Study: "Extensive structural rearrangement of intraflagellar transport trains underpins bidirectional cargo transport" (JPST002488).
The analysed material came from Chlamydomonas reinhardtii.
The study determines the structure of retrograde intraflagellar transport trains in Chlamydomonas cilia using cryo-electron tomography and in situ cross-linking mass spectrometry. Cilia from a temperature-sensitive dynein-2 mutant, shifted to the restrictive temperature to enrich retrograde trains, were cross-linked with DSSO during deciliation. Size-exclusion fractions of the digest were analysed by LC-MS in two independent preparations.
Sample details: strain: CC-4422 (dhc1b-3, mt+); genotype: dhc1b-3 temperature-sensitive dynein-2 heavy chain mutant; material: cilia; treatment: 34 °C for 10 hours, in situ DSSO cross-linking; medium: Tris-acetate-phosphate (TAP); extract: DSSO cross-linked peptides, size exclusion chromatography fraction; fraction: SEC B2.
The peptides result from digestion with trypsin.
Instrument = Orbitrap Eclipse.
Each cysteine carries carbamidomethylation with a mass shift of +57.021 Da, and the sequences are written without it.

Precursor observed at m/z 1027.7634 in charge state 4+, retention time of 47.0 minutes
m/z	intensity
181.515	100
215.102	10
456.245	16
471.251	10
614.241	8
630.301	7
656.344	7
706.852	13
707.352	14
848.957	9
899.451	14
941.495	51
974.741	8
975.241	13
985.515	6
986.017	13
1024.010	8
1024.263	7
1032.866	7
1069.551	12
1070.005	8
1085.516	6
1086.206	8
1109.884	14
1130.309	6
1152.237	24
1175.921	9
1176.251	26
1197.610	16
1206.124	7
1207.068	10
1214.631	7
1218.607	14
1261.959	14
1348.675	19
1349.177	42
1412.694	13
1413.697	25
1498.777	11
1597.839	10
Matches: {"VDLGAQAQACRLEPDGQTDLSWVVTSIQQPGSHAAFVR": 0.90}
Modifications: only the fixed ones
Formula: C177H279N53O58S
Mass error: +0.3 ppm
Explained intensity: 48%
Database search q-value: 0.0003
From protein: Deleted in lung and esophageal cancer protein 1 Ig-like domain-containing protein (CHLRE_06g296850v5, A0A2K3DQM4)
Measured neutral mass: 4107.024 Da
Order not fixed by the main ion series: V1-D2, L3-A5, Q6-E13, P14-L20, S21-W22, T25-I27, P30-R38
Explained peaks: y9 at 941.50, y9++ at 471.25, y10 at 1069.55, y11 at 1197.61, y14 at 1498.78, y15 at 1597.84, y16++ at 848.96, y18++ at 985.52, y25++ at 1348.68, y25+++ at 899.45, b2 at 215.10, b5 at 456.25, b13 at 1412.69, b13++ at 706.85, b20++ at 1070.01, int(PDGQTD) at 614.24, b13++ iso1 at 707.35, y18++ iso1 at 986.02, y25++ iso1 at 1349.18